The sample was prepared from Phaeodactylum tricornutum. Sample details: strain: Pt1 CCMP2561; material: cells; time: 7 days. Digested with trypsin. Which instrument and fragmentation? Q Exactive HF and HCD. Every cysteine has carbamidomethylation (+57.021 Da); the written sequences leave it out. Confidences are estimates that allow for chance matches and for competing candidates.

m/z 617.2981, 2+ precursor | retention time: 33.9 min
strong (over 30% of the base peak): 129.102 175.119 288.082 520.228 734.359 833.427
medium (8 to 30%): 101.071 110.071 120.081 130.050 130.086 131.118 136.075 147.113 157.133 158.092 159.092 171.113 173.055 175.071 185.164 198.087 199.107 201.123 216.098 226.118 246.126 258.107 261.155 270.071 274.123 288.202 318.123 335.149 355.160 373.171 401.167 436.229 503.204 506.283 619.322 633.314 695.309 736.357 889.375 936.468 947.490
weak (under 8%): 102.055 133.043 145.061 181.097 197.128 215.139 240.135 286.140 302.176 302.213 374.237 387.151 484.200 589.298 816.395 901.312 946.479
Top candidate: DGDIVTIGQCR (prob. 99%)
Monoisotopic mass: 1232.5819 Da | Error: -0.2 ppm | Intensity explained: 56% | Backbone bonds with an ion: 8 of 10 | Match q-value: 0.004 | Organism: Phaeodactylum tricornutum | Neutral mass: 1232.582 Da
Fragment annotation:
- imm(Q), 101.071
- imm(C(cam)), 133.043
- a2, 145.061
- y1-NH3, 158.092
- int IG, 171.113
- b2, 173.055
- y1, 175.119
- int TI-H2O, 197.128
- int VT, 201.123
- int TI, 215.139
- b3-H2O, 270.071
- int GDI, 286.140
- b3, 288.082
- y2-NH3, 318.123
- y2, 335.149
- a4, 373.171
- b4, 401.167
- y4-NH3, 503.204
- y4, 520.228
- y5, 633.314
- y6, 734.359
- y7-NH3, 816.395
- y7, 833.427